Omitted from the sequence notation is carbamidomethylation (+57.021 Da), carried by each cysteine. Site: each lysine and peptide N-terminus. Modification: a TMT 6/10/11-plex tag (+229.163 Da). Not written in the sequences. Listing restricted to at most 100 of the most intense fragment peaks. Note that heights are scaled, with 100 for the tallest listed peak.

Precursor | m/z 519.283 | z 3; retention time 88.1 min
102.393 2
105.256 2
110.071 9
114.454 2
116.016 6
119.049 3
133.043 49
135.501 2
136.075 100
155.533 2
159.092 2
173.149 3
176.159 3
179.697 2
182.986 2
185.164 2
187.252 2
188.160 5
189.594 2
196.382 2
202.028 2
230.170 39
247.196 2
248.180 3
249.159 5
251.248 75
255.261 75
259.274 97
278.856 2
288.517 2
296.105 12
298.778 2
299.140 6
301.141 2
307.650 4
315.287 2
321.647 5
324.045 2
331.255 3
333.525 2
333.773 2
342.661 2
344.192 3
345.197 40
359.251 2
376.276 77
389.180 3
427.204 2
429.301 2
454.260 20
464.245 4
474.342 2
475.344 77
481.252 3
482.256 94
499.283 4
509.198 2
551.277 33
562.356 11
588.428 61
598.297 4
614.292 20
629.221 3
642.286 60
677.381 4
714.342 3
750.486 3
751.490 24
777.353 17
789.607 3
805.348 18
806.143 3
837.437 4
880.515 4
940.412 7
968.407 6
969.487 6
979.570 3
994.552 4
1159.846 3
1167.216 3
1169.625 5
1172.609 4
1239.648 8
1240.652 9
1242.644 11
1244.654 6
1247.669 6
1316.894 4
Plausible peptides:
1. DHCYYLVK (99%)
Mods: only the fixed ones
Calculated monoisotopic mass: 1554.8270 Da
Matched intensity: 59%
Cleavages seen: 7 of 7
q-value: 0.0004
What each peak is:
- y1 +K, 376.276
- y2 +V, 475.344
- y3 +L, 588.428
- y4 +Y, 751.490
- b1 +D, 345.197
- b2 +H, 482.256
- b3 +C, 642.286
- b3++, 321.647
- b4 +Y, 805.348
- b5 +Y, 968.407
- y1-NH3, 359.251
- b2-H2O, 464.245
- a2, 454.260
- a3, 614.292
- a4, 777.353
- a5, 940.412
- Imm-H, 110.071
- Imm-C(cam), 133.043
- Imm-Y, 136.075
- cleaved tag, 230.170

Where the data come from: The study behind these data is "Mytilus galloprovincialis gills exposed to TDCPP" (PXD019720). Taxon: Mytilus galloprovincialis. Conditions of this sample: run type: fraction series; material: gills; mixed conditions: control, solvent control (acetone) and TDCPP 10 µg/L at 7 and 28 days; extract: high pH reversed-phase peptide fraction; fraction: fraction 5. Proteolysis: trypsin. For these measurements the instrument was LTQ Orbitrap Elite.